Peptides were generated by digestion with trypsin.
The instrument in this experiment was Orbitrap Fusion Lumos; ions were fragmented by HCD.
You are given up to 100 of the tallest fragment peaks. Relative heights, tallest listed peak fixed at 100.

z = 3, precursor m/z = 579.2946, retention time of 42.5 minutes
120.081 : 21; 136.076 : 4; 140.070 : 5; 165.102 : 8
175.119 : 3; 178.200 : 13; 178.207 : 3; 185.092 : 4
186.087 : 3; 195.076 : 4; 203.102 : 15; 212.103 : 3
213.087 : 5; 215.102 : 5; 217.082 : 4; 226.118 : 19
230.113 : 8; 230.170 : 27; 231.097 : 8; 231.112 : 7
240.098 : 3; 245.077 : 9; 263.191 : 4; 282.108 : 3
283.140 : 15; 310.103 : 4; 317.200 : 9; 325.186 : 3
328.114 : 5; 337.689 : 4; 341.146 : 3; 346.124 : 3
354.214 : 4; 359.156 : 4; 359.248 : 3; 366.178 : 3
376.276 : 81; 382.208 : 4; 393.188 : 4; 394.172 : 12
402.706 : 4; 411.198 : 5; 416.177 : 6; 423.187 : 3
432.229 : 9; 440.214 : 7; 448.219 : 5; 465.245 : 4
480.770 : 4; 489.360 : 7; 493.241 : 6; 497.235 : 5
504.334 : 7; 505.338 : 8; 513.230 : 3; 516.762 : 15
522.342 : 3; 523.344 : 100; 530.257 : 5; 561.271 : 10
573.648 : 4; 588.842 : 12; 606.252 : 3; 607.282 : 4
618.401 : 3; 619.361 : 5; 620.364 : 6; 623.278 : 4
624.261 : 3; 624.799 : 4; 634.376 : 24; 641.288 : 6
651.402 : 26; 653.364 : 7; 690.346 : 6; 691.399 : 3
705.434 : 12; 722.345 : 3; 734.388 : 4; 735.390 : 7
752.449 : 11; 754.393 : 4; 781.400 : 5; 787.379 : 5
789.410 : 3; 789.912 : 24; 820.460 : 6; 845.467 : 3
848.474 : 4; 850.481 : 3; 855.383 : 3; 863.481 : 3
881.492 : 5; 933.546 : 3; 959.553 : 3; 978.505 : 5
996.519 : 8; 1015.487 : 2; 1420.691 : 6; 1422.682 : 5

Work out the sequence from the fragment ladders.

The precursor is at m/z 579.2946, its charge is 3+, and its neutral mass is 1734.862 Da.

y series, read from the C-terminus, beginning at water plus a proton (19.018):
y1 376.276: +357.258 = K(+229.16)
y2 523.344: +147.068 = F
y3 651.402: +128.058 = Q
y4 752.449: +101.047 = T
y5 881.492: +129.043 = E
y6 996.519: +115.027 = D
MH+ - last y ion: 739.35 = a gap, left open

Take a proton (1.007) as the start and read the b series from the N-terminus:
b2 231.097: +230.090 = possibly E + T, or M + V (order not shown)
b3 359.156: +128.059 = Q
b4 416.177: +57.021 = G
b5 513.230: +97.053 = P
b6 641.288: +128.058 = Q
b8 855.383: +214.095 = possibly D + V (order not shown)

From b 641.288, y 996.519 and the neutral mass: 99.07 = V

Result: <gap 230.090>QGPQVDETQFK(tmt), incomplete where a mass is shown.

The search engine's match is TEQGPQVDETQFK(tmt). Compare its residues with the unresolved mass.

TE weighs 230.090, for the gap of 230.090.
Its calculated mass is 1734.863 Da, and the precursor gives 1734.862.

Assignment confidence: near certain, 99%
Explained peaks:
ion	m/z
y1	376.276
y2	523.344
y3	651.402
y4	752.449
y5	881.492
y6	996.519
b2	231.097
b3	359.156
b4	416.177
b5	513.230
b6	641.288
b8	855.383
y1-17	359.248
y3-17	634.376
y5-18	863.481
y6-18	978.505
b2-18	213.087
b3-18	341.146
b6-18	623.278
b6-17	624.261
b7-18	722.345
a2	203.102
QG internal	186.087
TQ-18 internal	212.103
VD internal	215.102
DE-28 internal	217.082
PQ internal	226.118
TQ internal	230.113
DE internal	245.077
QGP internal	283.140
PQV internal	325.186
DET-18 internal	328.114
DET internal	346.124
GPQV internal	382.208
QGPQ internal	411.198
PQVD internal	440.214
imm F	120.081
cleaved tag	230.170